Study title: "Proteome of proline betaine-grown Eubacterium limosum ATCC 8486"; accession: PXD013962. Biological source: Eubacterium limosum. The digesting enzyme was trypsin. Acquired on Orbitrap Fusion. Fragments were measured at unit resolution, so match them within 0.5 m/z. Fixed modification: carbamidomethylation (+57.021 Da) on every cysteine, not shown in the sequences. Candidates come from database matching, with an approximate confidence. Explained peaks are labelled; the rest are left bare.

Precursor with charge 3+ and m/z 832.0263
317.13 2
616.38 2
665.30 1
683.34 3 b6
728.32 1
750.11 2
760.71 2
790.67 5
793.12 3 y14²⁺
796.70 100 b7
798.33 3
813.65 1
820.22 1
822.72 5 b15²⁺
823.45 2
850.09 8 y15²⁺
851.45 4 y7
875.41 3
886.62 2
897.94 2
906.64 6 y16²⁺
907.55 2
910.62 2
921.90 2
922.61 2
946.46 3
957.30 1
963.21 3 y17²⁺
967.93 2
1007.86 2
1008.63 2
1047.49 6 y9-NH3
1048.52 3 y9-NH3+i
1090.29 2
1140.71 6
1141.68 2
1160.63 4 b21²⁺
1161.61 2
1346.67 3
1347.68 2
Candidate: EEPDVIINCGAMTNVDGCETNR [low]